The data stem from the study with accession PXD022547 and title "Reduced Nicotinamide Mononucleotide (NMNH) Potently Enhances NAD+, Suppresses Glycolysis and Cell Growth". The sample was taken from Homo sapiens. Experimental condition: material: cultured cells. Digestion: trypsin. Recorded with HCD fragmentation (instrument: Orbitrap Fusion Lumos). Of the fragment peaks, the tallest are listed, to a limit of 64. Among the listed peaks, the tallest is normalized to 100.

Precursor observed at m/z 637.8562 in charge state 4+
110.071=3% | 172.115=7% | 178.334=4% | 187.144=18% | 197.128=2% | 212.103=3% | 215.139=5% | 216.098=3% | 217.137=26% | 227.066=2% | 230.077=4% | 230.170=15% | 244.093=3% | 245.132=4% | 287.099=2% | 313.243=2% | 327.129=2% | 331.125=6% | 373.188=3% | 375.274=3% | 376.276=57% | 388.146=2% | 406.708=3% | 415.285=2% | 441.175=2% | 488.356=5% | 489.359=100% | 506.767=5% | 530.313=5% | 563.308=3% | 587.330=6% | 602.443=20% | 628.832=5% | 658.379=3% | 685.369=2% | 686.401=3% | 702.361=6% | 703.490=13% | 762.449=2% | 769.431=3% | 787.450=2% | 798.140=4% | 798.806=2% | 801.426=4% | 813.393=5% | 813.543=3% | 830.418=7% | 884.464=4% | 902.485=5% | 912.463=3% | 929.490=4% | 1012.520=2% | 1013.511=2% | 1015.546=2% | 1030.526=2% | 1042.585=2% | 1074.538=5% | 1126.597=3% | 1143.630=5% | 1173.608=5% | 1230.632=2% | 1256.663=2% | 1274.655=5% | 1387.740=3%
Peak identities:
y1+ +K[TMT6plex]	376.276
y2+ +L	489.359
y3+ +I	602.443
y4+ +T	703.490
b2+ +MI	245.132
b3+ +Q	373.188
b6+ +DGK[TMT6plex]	902.485
b8+ +GD	1074.538
b9+ +V	1173.608
b10+ +T	1274.655
b11+ +I	1387.740
b18++	1030.526
y6-H2O+	813.543
y18-H2O++	1143.630
b10-H2O+	1256.663
b10-H2O++	628.832
b11-H2O++	685.369
a2+	217.137
internal-TI-CO	187.144
internal-TI-H2O	197.128
internal-TI	215.139
internal-TN	216.098
internal-ND	230.077
internal-QD	244.093
internal-NDG	287.099
internal-TND	331.125
internal-TNDG	388.146
internal-GK[TMT6plex]	415.285
internal-DGK[TMT6plex]	530.313
internal-DGK[TMT6plex]G	587.330
cleaved tag	230.170
Call: MIQDGK[TMT6plex]GDVTITNDGATILK[TMT6plex]
Match confidence: secure, 99%
PTMs: a TMT 6/10/11-plex tag on K6 and a TMT 6/10/11-plex tag on K20; Molecular formula: C104[13C]8H192N26[15N]2O36S; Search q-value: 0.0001; Protein match: T-complex protein 1 subunit delta (CCT4, P50991); Organism: Homo sapiens; Measured neutral mass: 2547.396 Da; Residues the ladder does not order: M1-I2, D4-K6, G7-D8, T12-A16